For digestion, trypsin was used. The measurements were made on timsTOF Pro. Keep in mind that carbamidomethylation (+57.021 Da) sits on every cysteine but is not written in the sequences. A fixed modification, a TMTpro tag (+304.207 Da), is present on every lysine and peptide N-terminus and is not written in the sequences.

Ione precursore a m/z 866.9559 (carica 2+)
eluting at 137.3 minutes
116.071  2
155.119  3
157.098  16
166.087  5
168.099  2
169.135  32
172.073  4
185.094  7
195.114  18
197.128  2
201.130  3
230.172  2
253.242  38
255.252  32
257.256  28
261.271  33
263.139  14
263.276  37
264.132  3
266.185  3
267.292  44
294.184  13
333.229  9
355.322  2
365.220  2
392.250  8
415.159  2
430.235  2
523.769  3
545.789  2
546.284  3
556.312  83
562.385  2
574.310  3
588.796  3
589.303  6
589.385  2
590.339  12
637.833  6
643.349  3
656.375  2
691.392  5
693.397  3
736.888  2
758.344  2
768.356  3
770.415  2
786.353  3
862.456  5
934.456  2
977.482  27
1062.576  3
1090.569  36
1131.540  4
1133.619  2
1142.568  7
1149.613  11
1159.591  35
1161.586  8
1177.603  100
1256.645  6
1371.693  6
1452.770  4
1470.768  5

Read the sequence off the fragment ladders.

Precursor: m/z 866.9559; charge: 2+; neutral mass: 1731.897 Da.

We read the y series from the C-terminus, starting from water plus a proton (19.018):
y1 166.087: +147.069 = F
y2 263.139: +97.052 = P
y(n) 556.312: +293.173 = a gap that may be H + R (this step gives no order)
y(n) 643.349: +87.037 = S
Step from the final y ion to the whole peptide (MH+): 1089.56 = a gap that this step does not resolve

b fragments, read from the N-terminus, starting with one proton (1.007):
b1 392.250: +391.243 = S with the terminal +304.21
b3 590.339: +198.089 = a gap that may be P + T (this step gives no order)
b4 691.392: +101.053 = T
b6 862.456: +171.064 = a gap that may be G + N (this step gives no order)
b7 977.482: +115.026 = D
b8 1090.569: +113.087 = L/I
b9 1177.603: +87.034 = S
b11 1371.693: +194.090 = a gap that may be G + H, or P + P (this step gives no order)
b12 1470.768: +99.075 = V
What is left from the last b ion to MH+ less water: 244.13 = a gap that may be F + P, or L/I + M (this step gives no order)

Combined: S(198.089 Da)T(171.064 Da)DLS(194.090 Da)VPF. These steps give only the mass of each gap. Each L may be isoleucine.

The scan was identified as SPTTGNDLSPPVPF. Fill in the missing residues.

198.089 Da is PT, whose residues add up to 198.100.
171.064 Da is GN, whose residues add up to 171.064.
194.090 Da is PP, whose residues add up to 194.106.
Peptide mass: 1731.900 Da (calculated).

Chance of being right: 99%
Fragment assignments: 166.087 [y1]; 169.135 [int PV-CO]; 172.073 [int GN]; 195.114 [int PP]; 197.128 [int PV]; 263.139 [y2]; 392.250 [b1]; 556.312 [y5]; 590.339 [b3]; 643.349 [y6]; 691.392 [b4]; 862.456 [b6]; 977.482 [b7]; 1062.576 [a8]; 1090.569 [b8]; 1159.591 [b9-H2O]; 1177.603 [b9]; 1256.645 [b10-H2O]; 1371.693 [b11]; 1452.770 [b12-H2O]; 1470.768 [b12]